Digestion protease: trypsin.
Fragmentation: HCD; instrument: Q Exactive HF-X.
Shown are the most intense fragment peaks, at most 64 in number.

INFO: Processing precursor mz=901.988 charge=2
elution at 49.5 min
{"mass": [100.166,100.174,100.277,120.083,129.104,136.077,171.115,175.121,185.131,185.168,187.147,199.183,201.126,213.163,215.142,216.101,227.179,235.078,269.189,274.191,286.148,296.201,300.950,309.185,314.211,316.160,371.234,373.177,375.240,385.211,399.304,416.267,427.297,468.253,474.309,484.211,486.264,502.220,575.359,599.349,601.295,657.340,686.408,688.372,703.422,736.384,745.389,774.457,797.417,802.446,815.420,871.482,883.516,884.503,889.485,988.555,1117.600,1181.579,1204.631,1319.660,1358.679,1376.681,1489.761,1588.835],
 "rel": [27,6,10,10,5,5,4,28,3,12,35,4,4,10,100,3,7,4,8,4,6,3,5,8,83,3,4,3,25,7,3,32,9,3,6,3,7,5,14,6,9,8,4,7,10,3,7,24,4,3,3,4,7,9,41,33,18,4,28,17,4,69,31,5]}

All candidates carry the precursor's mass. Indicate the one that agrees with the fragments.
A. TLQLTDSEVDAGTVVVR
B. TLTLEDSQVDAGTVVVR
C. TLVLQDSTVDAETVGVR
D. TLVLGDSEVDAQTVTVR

Pick D, TLVLGDSEVDAQTVTVR.

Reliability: 99%
Assignments: 175.121 (y1); 274.191 (y2); 375.240 (y3); 474.309 (y4); 575.359 (y5); 703.422 (y6); 774.457 (y7); 889.485 (y8); 988.555 (y9); 1117.600 (y10); 1204.631 (y11); 1319.660 (y12); 1376.681 (y13); 1489.761 (y14); 745.389 (y14^2+); 1588.835 (y15); 215.142 (b2); 314.211 (b3); 427.297 (b4); 599.349 (b6); 815.420 (b8); 871.482 (y8-H2O); 486.264 (y9-NH3^2+); 1358.679 (y13-H2O); 736.384 (y14-H2O^2+); 296.201 (b3-H2O); 797.417 (b8-H2O); 187.147 (a2); 399.304 (a4); 171.115 (internal LG); 185.168 (internal LV-CO); 201.126 (internal TV); 213.163 (internal LV); 373.177 (internal LGDS); 385.211 (internal VLGD)